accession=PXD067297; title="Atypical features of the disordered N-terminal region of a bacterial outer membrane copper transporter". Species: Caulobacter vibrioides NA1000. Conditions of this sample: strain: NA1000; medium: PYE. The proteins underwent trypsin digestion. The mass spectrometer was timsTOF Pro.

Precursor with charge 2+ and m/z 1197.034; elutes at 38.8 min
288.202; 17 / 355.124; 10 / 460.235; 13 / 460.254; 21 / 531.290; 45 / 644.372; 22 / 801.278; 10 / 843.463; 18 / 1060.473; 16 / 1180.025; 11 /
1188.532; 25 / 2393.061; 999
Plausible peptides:
1. C[Carbamidomethyl]LVC[Carbamidomethyl]QNESIDDSEAQLAGDLR | 90%
Modifications: carbamidomethylation on C1 and carbamidomethylation on C4
Chemical formula: C95H157N29O39S2
Explained intensity: 96%
Source protein: Cytochrome c-type biogenesis protein (CCNA_02847, A0A0H3CAV2)
Residues: 45-65
Species: Caulobacter vibrioides
Neutral mass: 2392.053 Da
Order not shown by the fragments: C1-L2, V3-E13, A14-Q15, G18-D19, L20-R21
Annotated peaks: 288.20 = y2; 460.25 = y4; 531.29 = y5; 644.37 = y6; 843.46 = y8; 1060.47 = y19++; 1188.53 = precursor-NH3++; 2393.06 = precursor